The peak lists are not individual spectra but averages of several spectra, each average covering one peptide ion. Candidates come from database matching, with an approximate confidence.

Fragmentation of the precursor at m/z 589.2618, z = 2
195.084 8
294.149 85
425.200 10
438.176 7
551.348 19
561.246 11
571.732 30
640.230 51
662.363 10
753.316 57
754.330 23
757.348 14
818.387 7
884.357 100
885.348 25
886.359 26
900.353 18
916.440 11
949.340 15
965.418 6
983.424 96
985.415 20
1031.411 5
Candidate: GHVMLSDC(cam)MK
Conf.: firm
Modifications: carbamidomethylation on C8 | Chemical formula: C47H80N14O15S3 | Calculated mass: 1176.5090 Da | Share of listed intensity explained: 79% | Cleavages seen: 7 of 9
Peak labels: 884.36 y7; 983.42 y8; 294.15 b3; 753.32 y6; 640.23 y5; 886.36 y7 iso2; 885.35 y7 iso1; 754.33 y6 iso1; 900.35 b8; 425.20 b4; 195.08 b2; 438.18 y3; 965.42 y8-H2O; 1031.41 b9

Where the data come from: Sample source (organism): Zea mays. Ion dissociation was performed by CID.